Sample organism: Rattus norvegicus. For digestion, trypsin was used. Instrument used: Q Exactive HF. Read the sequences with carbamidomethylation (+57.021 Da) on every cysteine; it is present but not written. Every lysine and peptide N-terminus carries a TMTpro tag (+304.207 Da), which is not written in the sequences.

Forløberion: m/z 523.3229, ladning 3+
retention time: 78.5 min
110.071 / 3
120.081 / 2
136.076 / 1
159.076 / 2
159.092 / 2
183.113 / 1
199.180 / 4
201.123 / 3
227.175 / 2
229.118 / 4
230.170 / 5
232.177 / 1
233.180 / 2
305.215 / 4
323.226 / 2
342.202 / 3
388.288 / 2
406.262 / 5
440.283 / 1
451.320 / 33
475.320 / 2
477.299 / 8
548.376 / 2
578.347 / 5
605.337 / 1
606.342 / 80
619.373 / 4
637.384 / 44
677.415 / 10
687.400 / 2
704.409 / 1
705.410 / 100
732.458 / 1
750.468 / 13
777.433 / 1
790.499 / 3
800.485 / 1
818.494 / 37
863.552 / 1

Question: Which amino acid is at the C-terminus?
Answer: That is lysine (K).

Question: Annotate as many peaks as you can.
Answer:
- 199.180: internal LL-CO
- 201.123: internal EV-CO
- 227.175: internal LL
- 229.118: internal EV
- 305.215: tag ion
- 342.202: internal EVL
- 406.262: b1
- 451.320: y1
- 477.299: b2
- 578.347: a3
- 606.342: b3
- 619.373: y3-H2O
- 637.384: y3
- 677.415: a4
- 687.400: b4-H2O
- 705.410: b4
- 732.458: y4-H2O
- 750.468: y4
- 790.499: a5
- 800.485: b5-H2O
- 818.494: b5
- 863.552: y5

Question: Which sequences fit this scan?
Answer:
- TAEVLLDAK 99%

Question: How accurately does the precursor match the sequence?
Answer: Calc. m/z 523.3232, error -0.6 ppm.